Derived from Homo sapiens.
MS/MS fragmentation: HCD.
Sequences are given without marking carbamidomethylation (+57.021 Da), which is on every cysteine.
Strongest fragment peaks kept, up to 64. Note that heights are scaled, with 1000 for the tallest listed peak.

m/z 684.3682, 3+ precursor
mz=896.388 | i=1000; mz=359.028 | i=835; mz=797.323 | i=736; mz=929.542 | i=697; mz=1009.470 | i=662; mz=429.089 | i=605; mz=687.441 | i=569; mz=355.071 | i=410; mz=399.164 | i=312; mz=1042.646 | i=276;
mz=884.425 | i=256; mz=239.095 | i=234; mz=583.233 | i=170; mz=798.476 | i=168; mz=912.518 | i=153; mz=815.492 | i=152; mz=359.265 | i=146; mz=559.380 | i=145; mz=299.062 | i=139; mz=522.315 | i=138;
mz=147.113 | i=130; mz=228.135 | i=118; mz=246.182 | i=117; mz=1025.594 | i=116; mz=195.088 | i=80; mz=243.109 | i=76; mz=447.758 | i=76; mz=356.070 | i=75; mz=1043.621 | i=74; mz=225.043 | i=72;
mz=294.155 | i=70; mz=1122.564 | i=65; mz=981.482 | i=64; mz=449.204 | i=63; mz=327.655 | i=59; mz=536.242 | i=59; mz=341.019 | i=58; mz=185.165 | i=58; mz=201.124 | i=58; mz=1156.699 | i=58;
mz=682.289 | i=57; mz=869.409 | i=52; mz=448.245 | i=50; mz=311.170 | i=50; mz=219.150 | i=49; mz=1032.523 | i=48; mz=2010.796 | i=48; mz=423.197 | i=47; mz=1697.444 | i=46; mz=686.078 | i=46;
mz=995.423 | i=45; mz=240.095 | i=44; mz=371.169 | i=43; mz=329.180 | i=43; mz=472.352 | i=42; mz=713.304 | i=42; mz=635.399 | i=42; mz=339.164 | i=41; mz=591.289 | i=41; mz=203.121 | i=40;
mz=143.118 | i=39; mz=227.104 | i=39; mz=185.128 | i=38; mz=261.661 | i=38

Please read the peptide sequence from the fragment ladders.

With m/z 684.3682 and charge 3+, the precursor has a neutral mass of 2050.083 Da.

The y series goes from the C-terminus, and its starting value is water plus a proton (19.018):
y1 147.113: +128.095 = K
y2 246.182: +99.069 = V
y3 359.265: +113.083 = L/I
y4 472.352: +113.087 = L/I
y5 559.380: +87.028 = S
y ion 687.441: +128.061 = a gap that may be Q, or A + G (this step gives no order)
y ion 815.492: +128.051 = Q
y ion 929.542: +114.050 = N
y ion 1042.646: +113.104 = L/I
What is left from the last y ion to MH+: 1008.44 = a gap that this step does not resolve

b series | from N-terminus | start H+ (1.007):
b2 195.088: +194.081 = a gap that may be G + H (this step gives no order)
b3 294.155: +99.067 = V
b4 423.197: +129.042 = E
b5 583.233: +160.036 = C(+57.02)
b6 682.289: +99.056 = V
b7 797.323: +115.034 = D
b8 896.388: +99.065 = V
b9 1009.470: +113.082 = L/I
b10 1122.564: +113.094 = L/I

These steps get as far as (194.081 Da)VECVDVLLNQ(128.061 Da)SLLVK, leaving the gaps open. Read L as L or I.

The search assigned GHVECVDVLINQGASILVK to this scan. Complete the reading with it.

194.081: GH, 194.080 by calculation
128.061: GA, 128.059 by calculation
Whole peptide: calculated 2050.088 Da, measured 2050.083.

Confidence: secure, 99%
Peak assignments: y1 = 147.113, b2 = 195.088, internal-SI = 201.124, internal-IN = 228.135, internal-NQ = 243.109, y2 = 246.182, b3 = 294.155, internal-GASI = 329.180, y3 = 359.265, internal-NQGA = 371.169, b7(2+) = 399.164, b4 = 423.197, y4 = 472.352, y5 = 559.380, b5 = 583.233, b6 = 682.289, y7 = 687.441, b7 = 797.323, y8-NH3 = 798.476, y8 = 815.492, b8 = 896.388, y9-NH3 = 912.518, y9 = 929.542, a9 = 981.482, b9 = 1009.470, y10-NH3 = 1025.594, y10 = 1042.646, b10 = 1122.564